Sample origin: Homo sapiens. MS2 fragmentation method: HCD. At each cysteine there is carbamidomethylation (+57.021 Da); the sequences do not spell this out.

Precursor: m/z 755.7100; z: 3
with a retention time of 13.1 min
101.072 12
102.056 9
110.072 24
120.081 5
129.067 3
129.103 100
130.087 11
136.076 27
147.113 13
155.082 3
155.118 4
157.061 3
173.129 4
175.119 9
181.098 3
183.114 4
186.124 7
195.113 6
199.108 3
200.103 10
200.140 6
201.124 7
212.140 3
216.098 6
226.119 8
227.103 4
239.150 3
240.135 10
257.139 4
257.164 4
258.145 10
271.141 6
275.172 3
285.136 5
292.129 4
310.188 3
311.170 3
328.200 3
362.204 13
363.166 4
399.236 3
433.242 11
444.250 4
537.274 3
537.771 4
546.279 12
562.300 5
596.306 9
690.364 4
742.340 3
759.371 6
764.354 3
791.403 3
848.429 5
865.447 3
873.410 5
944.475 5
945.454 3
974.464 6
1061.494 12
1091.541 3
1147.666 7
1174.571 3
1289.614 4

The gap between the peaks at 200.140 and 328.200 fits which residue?
Here the gap is 128.060, a match for glutamine (Q) with its residue mass of 128.059.

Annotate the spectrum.
101.072 imm(Q), 129.103 y1-H2O+, 130.087 y1-NH3+, 136.076 imm(Y), 147.113 y1+, 183.114 b2-NH3+, 200.140 b2+, 257.164 y2-H2O+, 258.145 y2-NH3+, 271.141 int AQA, 275.172 y2+, 310.188 b3-H2O+, 311.170 b3-NH3+, 328.200 b3+, 362.204 y3+, 363.166 int QAY, 399.236 b4+, 433.242 y4+, 444.250 int KDIS, 537.274 b10-H2O++, 537.771 b10-NH3++, 546.279 b10++, 562.300 b5+, 596.306 y5+, 690.364 b6+, 742.340 y6-NH3+, 759.371 y6+, 791.403 b7+, 848.429 b8+, 873.410 y7+, 974.464 y8+, 1061.494 y9+, 1091.541 b10+, 1174.571 y10+, 1289.614 y11+

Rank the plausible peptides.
{"KAQAYQTGKDISTNYYASQK": "99%"}

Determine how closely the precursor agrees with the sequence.
Error +0.4 ppm vs. calculated m/z 755.7097.

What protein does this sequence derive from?
Endoplasmin (HSP90B1, P14625), residues 663 to 682.

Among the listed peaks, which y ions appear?
y1, y2, y3, y4, y5, y6, y7, y8, y9, y10 and y11.